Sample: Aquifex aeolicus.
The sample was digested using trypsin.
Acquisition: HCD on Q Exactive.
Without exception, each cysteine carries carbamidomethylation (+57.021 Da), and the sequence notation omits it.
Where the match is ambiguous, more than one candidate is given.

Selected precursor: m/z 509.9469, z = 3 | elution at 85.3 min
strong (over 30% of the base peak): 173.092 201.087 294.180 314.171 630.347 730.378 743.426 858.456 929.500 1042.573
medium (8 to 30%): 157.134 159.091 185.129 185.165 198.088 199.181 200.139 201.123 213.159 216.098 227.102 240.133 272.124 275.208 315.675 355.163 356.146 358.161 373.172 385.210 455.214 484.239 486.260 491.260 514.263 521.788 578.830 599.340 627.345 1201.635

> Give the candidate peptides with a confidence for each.
TAEALIADLPEEKK (99%)

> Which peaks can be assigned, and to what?
275.21 (y2) | 630.35 (y5) | 315.68 (y5++) | 743.43 (y6) | 858.46 (y7) | 929.50 (y8) | 1042.57 (y9) | 521.79 (y9++) | 173.09 (b2) | 373.17 (b4) | 486.26 (b5) | 599.34 (b6) | 355.16 (b4-H2O) | 157.13 (internal AL-CO) | 185.13 (internal AL) | 201.09 (internal AE) | 227.10 (internal PE) | 272.12 (internal AEA) | 314.17 (internal EAL) | 356.15 (internal PEE) | 385.21 (internal AEAL) | 455.21 (internal DLPE) | 484.24 (internal PEEK)